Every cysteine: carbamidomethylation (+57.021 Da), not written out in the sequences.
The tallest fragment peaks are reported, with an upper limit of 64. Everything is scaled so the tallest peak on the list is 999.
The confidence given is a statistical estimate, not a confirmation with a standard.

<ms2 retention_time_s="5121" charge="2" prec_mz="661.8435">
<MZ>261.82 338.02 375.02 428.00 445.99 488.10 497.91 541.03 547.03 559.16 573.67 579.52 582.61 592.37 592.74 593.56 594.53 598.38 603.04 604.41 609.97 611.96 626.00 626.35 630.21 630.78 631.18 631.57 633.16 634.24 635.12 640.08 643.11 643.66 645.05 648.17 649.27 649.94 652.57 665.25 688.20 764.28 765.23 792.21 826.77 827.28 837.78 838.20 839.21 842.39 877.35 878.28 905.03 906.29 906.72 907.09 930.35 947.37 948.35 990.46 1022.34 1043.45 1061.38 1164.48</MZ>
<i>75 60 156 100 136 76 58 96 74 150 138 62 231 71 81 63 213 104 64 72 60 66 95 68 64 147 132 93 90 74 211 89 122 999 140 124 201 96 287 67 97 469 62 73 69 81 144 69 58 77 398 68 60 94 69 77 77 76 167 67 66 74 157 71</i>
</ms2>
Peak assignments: 488.10: y4, 635.12: y5 +F, 764.28: y6 +E, 877.35: y7 +I, 1164.48: y10 +TDA, 582.61: y10²⁺, 633.16: y11²⁺ +T, 445.99: b5, 559.16: b6 +I, 688.20: b7 +E, 1061.38: b10 +FLI, 573.67: y10-H2O²⁺, 428.00: b5-H2O, 541.03: b6-H2O, 1043.45: b10-H2O, 375.02: b4 or y3, 948.35: y8 or b9, 652.57: parent-H2O²⁺, 765.23: y6 isotope, 878.28: y7 isotope
Likeliest peptide: GTTDAIEFLIDK (0.99)
Modified residues: none
Mass error: -3.1 ppm
Explained intensity: 40%
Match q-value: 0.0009
Neutral mass: 1321.672 Da
Order taken from the database: T3-A5, D11-K12

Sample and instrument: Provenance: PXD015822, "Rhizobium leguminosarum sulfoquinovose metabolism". Derived from Rhizobium cf. leguminosarum. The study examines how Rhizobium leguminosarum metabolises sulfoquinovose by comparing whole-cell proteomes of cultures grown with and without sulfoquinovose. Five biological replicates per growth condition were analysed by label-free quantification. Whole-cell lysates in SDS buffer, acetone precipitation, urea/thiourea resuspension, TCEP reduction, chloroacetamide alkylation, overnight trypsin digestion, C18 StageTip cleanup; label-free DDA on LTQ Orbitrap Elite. The sample: material: whole cell lysate; treatment: sulfoquinovose. Proteins were subjected to digestion with trypsin. Instrument = LTQ Orbitrap Elite; fragmentation = CID. Low-resolution MS/MS; allow 0.5 m/z on fragment masses.